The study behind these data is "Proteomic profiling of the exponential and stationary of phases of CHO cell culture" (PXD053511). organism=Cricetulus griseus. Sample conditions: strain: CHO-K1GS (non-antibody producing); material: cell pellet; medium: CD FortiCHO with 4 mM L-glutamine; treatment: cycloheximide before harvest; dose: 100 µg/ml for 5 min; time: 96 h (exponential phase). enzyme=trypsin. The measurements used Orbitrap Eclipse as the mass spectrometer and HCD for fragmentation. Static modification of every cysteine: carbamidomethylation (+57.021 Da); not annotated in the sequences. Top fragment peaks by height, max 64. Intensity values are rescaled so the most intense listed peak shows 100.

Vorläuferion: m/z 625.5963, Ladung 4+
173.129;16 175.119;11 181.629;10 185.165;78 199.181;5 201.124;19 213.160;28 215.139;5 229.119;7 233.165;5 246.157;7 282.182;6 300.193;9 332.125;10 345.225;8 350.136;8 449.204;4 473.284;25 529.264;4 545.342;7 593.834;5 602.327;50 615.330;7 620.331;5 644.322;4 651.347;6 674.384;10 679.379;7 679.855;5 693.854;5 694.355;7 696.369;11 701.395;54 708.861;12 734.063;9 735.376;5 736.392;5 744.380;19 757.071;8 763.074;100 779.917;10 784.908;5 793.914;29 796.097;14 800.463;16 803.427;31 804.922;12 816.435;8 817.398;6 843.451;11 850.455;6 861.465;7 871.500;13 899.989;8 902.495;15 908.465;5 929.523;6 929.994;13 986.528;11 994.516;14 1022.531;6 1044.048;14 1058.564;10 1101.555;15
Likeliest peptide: LVSLVEHLHLEKDDAVVEQVAR - secure
Precursor mass error: +2.7 ppm | Intensity explained: 68% | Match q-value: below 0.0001 | Order not shown by the fragments: none
Peak annotations:
173.129	internal SL-CO
175.119	y1
185.165	a2
201.124	internal SL
213.160	b2
229.119	internal VE
246.157	y2
282.182	b3-H2O
300.193	b3
345.225	y3
473.284	y4
602.327	y5
615.330	y11 2+
620.331	y16 3+
679.855	y12 2+
696.369	y18 3+
701.395	y6
734.063	y19 3+
736.392	y13 2+
763.074	y20 3+
796.097	y21 3+
800.463	y7
804.922	y14 2+
850.455	b15 2+
861.465	y15 2+
871.500	y8
899.989	b16 2+
929.994	y16 2+
986.528	y9
994.516	y17 2+
1044.048	y18 2+
1101.555	y10